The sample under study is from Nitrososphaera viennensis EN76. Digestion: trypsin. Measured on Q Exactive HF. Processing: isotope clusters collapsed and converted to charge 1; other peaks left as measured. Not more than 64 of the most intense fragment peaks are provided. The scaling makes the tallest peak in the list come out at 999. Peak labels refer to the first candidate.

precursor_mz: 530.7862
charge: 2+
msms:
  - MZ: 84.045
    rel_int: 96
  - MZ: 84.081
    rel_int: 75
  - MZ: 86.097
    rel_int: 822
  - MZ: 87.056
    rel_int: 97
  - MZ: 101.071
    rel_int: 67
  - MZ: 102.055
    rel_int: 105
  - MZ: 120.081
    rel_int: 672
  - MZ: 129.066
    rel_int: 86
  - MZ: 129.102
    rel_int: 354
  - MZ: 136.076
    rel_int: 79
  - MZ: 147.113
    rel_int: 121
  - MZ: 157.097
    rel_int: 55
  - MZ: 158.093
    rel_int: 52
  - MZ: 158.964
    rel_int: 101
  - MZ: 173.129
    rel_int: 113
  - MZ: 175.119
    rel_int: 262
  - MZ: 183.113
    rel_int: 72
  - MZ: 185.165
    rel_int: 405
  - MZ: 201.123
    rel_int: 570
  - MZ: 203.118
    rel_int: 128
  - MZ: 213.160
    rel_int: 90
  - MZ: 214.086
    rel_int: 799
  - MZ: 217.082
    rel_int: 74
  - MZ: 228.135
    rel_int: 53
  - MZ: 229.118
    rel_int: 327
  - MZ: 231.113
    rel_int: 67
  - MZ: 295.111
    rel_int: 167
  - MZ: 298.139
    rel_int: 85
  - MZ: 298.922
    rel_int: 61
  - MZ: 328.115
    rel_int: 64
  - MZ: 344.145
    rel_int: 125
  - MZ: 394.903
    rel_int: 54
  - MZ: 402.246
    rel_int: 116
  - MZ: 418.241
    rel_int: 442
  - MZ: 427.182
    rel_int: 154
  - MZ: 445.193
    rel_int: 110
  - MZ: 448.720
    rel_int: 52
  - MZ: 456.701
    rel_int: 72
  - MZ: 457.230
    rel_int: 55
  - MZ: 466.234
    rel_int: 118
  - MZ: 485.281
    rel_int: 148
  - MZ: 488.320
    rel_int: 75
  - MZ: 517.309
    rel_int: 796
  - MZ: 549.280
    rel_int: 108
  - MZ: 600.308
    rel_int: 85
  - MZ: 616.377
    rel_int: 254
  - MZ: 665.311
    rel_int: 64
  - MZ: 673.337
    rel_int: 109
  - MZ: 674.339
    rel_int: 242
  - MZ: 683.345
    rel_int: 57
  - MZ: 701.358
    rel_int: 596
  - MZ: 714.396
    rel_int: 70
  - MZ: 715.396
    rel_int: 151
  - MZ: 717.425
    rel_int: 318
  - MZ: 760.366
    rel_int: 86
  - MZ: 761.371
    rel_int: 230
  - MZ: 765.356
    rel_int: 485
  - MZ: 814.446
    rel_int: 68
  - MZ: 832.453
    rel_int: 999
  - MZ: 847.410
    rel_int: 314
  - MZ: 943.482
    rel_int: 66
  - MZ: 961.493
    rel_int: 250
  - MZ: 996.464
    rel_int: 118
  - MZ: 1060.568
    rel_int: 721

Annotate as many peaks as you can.
mz,ion
175.119,y1
418.241,y4
517.309,y5
616.377,y6
717.425,y7
832.453,y8
961.493,y9
229.118,b2
344.145,b3
445.193,b4
158.093,y1-NH3
814.446,y8-H2O
943.482,y9-H2O
427.182,b4-H2O
201.123,a2
1060.568,precursor
84.045,imm E-H2O
102.055,imm E

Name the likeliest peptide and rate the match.
VEDTVVGVSR (0.99)